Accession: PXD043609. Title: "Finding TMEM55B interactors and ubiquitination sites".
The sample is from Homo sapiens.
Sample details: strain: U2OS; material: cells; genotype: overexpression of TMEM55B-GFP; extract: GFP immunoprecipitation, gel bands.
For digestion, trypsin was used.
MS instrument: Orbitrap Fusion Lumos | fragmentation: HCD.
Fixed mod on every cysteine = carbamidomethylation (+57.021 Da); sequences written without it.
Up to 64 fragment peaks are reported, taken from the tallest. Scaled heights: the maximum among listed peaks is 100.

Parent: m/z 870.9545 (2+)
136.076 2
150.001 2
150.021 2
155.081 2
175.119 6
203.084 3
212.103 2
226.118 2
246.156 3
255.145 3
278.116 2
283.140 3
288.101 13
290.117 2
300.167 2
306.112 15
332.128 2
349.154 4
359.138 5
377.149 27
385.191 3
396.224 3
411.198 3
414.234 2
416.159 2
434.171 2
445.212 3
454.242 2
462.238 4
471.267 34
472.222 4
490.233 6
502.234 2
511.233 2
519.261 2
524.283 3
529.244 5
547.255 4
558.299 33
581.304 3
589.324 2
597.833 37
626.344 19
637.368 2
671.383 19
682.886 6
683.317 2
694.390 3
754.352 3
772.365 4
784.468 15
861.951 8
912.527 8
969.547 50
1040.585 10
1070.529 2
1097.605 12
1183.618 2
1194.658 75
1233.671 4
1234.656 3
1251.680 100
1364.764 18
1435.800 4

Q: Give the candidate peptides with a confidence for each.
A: SSMALGPGAGQLLSPGAAR
Est. probability: 99%
Other contenders: none found

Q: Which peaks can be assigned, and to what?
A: 1251.680: y14, 1194.658: y13, 969.547: y10, 597.833: y13++, 471.267: y5, 558.299: y6, 377.149: b4, 626.344: y14++, 671.383: y7, 1364.764: y15, 784.468: y8, 306.112: b3, 288.101: b3-H2O, 1097.605: y12, 1040.585: y11, 912.527: y9, 861.951: precursor-H2O++, 175.119: y1, 682.886: y15++, 490.233: b5, 359.138: b4-H2O, 529.244: b6-H2O, 1435.800: y16, 349.154: a4, 472.222: b5-H2O, 1233.671: y14-H2O, 772.365: b9, 547.255: b6, 462.238: a5, 754.352: b9-H2O, 1234.656: y14-NH3, 246.156: y2, 524.283: internal-PGAGQL, 283.140: internal-GPGA, 203.084: internal-MA, 411.198: internal-PGAGQ, 278.116: a3, 290.117: internal-SMA, 226.118: internal-PGA, 1183.618: b13, 589.324: y13-NH3++, 1070.529: b12, 212.103: internal-GPG, 683.317: b8-H2O, 519.261: a6, 300.167: y3-NH3, 155.081: internal-GP, 454.242: y5-NH3

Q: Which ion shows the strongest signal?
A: You are looking at y14 at m/z 1251.680, which corresponds to the last 14 residues (GPGAGQLLSPGAAR), charge 1+.

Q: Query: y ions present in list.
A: y1, y2, y5, y6, y7, y8, y9, y10, y11, y12, y13, y14, y15 and y16.

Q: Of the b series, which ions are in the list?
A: b3, b4, b5, b6, b9, b12 and b13.

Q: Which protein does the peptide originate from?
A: Transmembrane protein 200A (TMEM200A, Q86VY9), residues 361 to 379.